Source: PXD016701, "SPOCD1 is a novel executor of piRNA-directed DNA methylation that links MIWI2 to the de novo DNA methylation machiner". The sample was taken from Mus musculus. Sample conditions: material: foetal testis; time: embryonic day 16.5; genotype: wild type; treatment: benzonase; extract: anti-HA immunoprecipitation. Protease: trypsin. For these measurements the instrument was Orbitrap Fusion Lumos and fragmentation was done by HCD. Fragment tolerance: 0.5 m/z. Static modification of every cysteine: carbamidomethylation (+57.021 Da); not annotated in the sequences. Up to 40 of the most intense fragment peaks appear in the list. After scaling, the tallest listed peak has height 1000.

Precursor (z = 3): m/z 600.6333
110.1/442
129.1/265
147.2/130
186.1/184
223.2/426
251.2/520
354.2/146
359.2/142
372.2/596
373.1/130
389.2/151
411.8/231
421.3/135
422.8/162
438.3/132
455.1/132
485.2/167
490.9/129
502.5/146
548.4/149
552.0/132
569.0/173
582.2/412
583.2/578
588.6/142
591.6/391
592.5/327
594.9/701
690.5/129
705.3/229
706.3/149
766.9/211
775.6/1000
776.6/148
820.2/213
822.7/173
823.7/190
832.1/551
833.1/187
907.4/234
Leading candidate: HLGLGKTDASDSTQNQK 0.99
Modified residues: none
Molecular formula: C73H122N24O29
Calculated mass: 1798.8810 Da
Matched intensity: 65%
Cleavages seen: 11 of 16
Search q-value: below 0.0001
Source protein: Secreted frizzled-related protein 3 (Frzb, P97401)
Location: 295-311
Observed mass: 1798.878 Da
Residues whose order the peaks leave open: G3-L4, G5-T7, T13-Q14, N15-Q16
What each peak is: y1 = 147.2; y3 = 389.2; y6 = 705.3; y7 = 820.2; y8 = 907.4; y15²⁺ = 775.6; y16²⁺ = 832.1; b2 = 251.2; b4 = 421.3; b7²⁺ = 354.2; b8²⁺ = 411.8; b10²⁺ = 490.9; b11²⁺ = 548.4; b12²⁺ = 591.6; y1-H2O = 129.1; y3-NH3 = 372.2; b9-H2O²⁺ = 438.3; a2 = 223.2; y13²⁺ or b7-NH3 = 690.5; precursor-H2O³⁺ = 594.9; imm(H) = 110.1; y3-NH3 iso1 = 373.1